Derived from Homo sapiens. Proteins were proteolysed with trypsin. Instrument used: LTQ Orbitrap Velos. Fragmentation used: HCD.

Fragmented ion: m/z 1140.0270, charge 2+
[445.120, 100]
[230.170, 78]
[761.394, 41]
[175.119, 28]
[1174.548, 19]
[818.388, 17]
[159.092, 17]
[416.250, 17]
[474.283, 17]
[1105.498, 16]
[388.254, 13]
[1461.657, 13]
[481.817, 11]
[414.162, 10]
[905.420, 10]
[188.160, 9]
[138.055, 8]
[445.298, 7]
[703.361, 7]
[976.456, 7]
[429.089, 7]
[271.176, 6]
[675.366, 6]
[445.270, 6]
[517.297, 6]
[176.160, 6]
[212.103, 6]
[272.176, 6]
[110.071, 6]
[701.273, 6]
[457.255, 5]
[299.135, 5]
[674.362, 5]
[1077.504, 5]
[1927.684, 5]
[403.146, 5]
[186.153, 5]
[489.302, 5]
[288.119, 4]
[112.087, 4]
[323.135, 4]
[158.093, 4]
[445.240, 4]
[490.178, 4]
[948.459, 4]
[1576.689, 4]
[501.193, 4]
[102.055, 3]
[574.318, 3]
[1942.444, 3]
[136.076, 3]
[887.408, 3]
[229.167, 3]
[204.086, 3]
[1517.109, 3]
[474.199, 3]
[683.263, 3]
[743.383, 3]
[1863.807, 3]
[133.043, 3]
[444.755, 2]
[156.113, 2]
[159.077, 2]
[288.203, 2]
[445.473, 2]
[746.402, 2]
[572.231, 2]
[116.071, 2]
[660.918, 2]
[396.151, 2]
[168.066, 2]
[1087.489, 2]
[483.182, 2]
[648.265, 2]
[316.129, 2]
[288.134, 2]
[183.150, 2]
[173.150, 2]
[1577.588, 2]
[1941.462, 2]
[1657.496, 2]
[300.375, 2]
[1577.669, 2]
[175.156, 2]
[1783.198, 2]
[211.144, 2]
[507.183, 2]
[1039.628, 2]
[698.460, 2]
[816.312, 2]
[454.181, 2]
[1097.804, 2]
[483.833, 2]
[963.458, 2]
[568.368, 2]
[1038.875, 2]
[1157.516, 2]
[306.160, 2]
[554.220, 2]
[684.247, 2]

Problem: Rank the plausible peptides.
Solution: (tmt)-WTGEDSAEPNSDSAEWIR
Estimated confidence: near certain

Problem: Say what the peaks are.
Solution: 102.06 immonium E, 112.09 immonium R-NH3, 158.09 y1-NH3, 159.08 internal TG, 159.09 immonium W, 175.12 y1, 212.10 internal PN, 230.17 cleaved tag, 271.18 y2-NH3, 288.12 internal TGE, 288.13 internal EW-CO, 288.20 y2, 299.14 internal PNS, 316.13 internal EW, 388.25 a1, 403.15 internal TGED, 414.16 internal PNSD, 416.25 b1, 457.26 y3-NH3, 474.20 internal SAEW, 474.28 y3, 489.30 a2, 501.19 internal PNSDS, 517.30 b2, 572.23 internal PNSDSA, 574.32 b3, 674.36 y5, 675.37 a4, 703.36 b4, 743.38 y6-H2O, 761.39 y6, 818.39 b5, 887.41 b6-H2O, 905.42 b6, 948.46 a7, 963.46 y8, 976.46 b7, 1077.50 y9, 1087.49 b8-H2O, 1105.50 b8, 1157.52 y10-NH3, 1174.55 y10, 1461.66 y13, 1576.69 y14, 1863.81 y17

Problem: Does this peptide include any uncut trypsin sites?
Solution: The peptide contains none.

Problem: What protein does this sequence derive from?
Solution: Extracellular superoxide dismutase [Cu-Zn] (SOD3, P08294), residues 19 to 36.

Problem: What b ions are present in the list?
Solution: b1, b2, b3, b4, b5, b6, b7 and b8.

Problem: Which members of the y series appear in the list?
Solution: y1, y2, y3, y5, y6, y8, y9, y10, y13, y14 and y17.